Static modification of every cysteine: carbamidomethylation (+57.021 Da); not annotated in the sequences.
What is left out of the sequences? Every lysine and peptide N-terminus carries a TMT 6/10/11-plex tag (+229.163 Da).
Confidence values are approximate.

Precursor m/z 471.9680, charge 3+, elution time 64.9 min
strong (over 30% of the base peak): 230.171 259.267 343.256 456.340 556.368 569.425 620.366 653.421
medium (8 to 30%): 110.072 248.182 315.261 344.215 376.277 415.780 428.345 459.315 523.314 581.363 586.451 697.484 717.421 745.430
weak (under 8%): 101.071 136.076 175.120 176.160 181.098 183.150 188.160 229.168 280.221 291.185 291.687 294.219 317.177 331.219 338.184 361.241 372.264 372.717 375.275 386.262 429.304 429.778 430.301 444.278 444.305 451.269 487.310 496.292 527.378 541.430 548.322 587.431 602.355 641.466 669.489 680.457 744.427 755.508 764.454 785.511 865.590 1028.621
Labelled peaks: [(376.277, "y1 +K"), (523.314, "y2 +M[+15.9949]"), (620.366, "y3 +P"), (717.421, "y4 +P"), (343.256, "b1 +L"), (456.340, "b2 +L"), (569.425, "b3 +L"), (697.484, "b4 +Q"), (459.315, "y2-CH4SO"), (556.368, "y3-CH4SO"), (602.355, "y3-H2O"), (653.421, "y4-CH4SO"), (680.457, "b4-NH3"), (315.261, "a1"), (428.345, "a2"), (541.430, "a3"), (669.489, "a4"), (101.071, "immonium Q"), (230.171, "cleaved tag")]
Interpretation: LLLQPPM[+15.9949]K (prob. 99%)
Modified residues: oxidation on M7
Formula: C60[13C]8H118N12[15N]2O15S
Theoretical neutral mass: 1412.8831 Da
Explained intensity: 68%
Bonds covered: 7 of 7
Organism: Bacillus subtilis
Observed mass: 1412.882 Da
Order taken from the database: none
Likely co-fragmented peptide: TLHYIIGHGIPLYR, 4+, precursor 471.28. Ions: y1 175.120, y2 338.184, b2 444.305, y3 451.269, y4 548.322, b3 581.363, b4 744.427

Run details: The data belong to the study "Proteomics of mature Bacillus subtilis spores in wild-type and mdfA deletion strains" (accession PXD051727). The biological material was derived from Bacillus subtilis PY79. Recorded for this sample: strain: PY79; material: mature spores; extract: high pH reversed-phase peptide fraction; fraction: 8. Proteins were digested with trypsin. The instrument used was Orbitrap Fusion.